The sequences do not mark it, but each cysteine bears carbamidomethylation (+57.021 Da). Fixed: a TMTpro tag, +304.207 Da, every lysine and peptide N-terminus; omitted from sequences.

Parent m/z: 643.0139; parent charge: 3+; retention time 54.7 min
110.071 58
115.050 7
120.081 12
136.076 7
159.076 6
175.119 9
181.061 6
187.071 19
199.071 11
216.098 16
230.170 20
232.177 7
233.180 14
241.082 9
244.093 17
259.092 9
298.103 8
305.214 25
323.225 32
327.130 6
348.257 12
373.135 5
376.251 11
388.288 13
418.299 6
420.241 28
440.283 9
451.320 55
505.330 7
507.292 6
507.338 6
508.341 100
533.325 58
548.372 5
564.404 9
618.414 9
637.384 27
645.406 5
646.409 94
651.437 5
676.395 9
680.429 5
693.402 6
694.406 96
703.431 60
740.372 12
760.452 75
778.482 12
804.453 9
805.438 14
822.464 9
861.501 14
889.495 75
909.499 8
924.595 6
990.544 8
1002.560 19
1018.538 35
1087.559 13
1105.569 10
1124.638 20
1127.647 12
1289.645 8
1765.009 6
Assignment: DLLGGEESQGEGK
Estimated confidence: 99%
Elemental formula: C69[13C]14H137N17[15N]4O30
Explained intensity: 71%
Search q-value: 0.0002
Protein's organism: Rattus norvegicus
Observed mass: 1926.020 Da
Order not fixed by the main ion series: none
Peak annotations: internal GG (115.050) | internal GE-CO (159.076) | internal GE (187.071) | internal SQ (216.098) | internal EE-H2O (241.082) | internal GGE (244.093) | internal EE (259.092) | cleaved tag (305.214) | internal GGEE (373.135) | b1 (420.241) | y1 (451.320) | a2 (505.330) | y2 (508.341) | b2 (533.325) | a3 (618.414) | y3 (637.384) | b3 (646.409) | y4-H2O (676.395) | y4 (694.406) | b4 (703.431) | b5 (760.452) | y5-H2O (804.453) | y5-NH3 (805.438) | y5 (822.464) | a6 (861.501) | b6 (889.495) | y6 (909.499) | a7 (990.544) | b7 (1018.538) | b8-H2O (1087.559) | b8 (1105.569)

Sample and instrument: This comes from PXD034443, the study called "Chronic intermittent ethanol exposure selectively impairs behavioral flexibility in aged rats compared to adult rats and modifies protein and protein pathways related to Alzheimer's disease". Sample origin: Rattus norvegicus. The sample: material: hippocampus; time: aged (70 weeks old at start); tmt mix: ethanol gavage and water gavage rats; fraction: 16. Digestion: trypsin. Spectrometer: Q Exactive HF.